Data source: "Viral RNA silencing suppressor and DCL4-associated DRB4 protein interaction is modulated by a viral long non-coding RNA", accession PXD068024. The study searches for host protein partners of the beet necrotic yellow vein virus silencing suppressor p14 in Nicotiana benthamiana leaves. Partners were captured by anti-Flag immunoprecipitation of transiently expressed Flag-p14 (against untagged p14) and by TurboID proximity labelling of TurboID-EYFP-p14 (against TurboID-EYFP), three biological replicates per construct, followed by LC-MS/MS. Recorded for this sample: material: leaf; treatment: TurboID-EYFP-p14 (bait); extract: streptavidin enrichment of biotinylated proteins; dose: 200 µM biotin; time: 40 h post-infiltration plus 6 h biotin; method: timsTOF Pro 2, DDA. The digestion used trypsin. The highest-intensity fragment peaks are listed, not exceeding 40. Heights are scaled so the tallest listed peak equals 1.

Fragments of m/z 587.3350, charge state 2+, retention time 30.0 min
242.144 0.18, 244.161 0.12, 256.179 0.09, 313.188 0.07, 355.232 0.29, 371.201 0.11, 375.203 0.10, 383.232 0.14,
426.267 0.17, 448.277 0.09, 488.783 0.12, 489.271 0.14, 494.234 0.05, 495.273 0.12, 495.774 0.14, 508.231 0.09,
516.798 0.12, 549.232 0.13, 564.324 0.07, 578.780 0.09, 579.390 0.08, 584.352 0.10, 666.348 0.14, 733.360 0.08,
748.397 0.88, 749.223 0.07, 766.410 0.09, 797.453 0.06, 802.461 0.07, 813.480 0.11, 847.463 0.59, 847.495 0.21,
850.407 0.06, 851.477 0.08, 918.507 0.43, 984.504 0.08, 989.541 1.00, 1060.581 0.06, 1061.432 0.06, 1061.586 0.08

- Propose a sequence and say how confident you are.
  LAAAVWNSLTK (prob. 0.99)

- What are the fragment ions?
  313.19 internal-AAAV | 426.27 b5+ | 448.28 y4+ | 495.27 y9++ | 495.77 y9++ M+1 | 748.40 y6+ | 847.46 y7+ | 918.51 y8+ | 989.54 y9+ | 1060.58 y10+ | 1061.59 y10+ M+1